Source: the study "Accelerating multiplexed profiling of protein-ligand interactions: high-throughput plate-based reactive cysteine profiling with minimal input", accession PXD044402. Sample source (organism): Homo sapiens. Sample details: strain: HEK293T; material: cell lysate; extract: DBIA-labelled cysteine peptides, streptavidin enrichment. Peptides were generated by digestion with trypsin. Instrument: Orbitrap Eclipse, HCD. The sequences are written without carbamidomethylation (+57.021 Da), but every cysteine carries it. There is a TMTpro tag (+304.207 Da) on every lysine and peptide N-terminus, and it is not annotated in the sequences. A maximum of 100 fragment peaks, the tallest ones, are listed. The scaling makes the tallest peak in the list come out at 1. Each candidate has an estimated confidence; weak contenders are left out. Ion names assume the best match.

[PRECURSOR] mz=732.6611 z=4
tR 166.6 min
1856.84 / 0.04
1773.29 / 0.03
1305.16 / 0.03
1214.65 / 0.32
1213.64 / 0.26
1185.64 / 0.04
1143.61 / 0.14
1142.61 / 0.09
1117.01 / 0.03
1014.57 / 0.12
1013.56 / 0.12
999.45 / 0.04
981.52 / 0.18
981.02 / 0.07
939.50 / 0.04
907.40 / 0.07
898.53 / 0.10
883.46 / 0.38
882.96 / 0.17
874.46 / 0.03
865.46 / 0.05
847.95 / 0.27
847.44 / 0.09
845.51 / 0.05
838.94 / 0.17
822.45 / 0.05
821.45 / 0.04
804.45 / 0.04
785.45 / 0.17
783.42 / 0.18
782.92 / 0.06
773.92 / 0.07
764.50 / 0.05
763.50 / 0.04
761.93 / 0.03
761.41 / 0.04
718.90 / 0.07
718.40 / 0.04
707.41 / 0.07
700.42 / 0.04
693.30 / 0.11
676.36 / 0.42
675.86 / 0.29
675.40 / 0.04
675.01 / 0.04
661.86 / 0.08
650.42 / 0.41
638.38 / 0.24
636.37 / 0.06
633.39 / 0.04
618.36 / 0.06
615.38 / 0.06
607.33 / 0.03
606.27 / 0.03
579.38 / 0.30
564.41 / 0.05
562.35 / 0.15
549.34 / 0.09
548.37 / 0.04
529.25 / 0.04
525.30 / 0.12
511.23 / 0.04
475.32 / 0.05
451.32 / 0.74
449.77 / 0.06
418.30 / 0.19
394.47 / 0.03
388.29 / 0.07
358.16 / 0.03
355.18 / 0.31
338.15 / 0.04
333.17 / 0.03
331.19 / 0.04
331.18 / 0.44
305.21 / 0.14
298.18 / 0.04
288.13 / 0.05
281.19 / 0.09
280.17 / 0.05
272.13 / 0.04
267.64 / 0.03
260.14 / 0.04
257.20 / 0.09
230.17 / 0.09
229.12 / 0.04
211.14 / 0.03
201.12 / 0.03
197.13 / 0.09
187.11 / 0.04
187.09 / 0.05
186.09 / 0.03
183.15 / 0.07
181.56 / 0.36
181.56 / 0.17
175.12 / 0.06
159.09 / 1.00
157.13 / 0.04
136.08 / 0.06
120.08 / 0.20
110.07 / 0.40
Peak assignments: 451.32: y1 +K | 579.38: y2 +Q | 650.42: y3 +A | 763.50: y4 +L | 525.30: b2 +GY | 638.38: b3 +I | 785.45: b4 +F | 898.53: b5 +I | 1013.56: b6 +D | 1142.61: b7 +E | 1213.64: b8 +A | 675.86: b9 2+ +H | 782.92: b11 2+ +IT | 847.44: b12 2+ +E | 882.96: b13 2+ +A | 939.50: b14 2+ +L | 562.35: y2-NH3 | 633.39: y3-NH3 | 773.92: b11-H2O 2+ | 981.02: b15-H2O 2+ | 201.12: internal ID-CO | 229.12: internal ID | 260.14: internal TW-CO | 288.13: internal TW | 338.15: internal EAH | 358.16: internal IDE | 110.07: immonium H | 120.08: immonium F | 136.08: immonium Y | 159.09: immonium W | 305.21: whole tag | 676.36: b9 2+ isotope | 1014.57: b6 isotope | 1214.65: b8 isotope
Hits:
#1 GYIFIDEAHITEALTWLAQK, confident
Elemental formula: C125[13C]14H213N27[15N]4O37 | Monoisotopic mass: 2926.6090 Da | Precursor error: +2.2 ppm | Backbone bonds with an ion: 16 of 19 | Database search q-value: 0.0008 | From protein: Alpha-2-macroglobulin (A2M, Q7SIH1)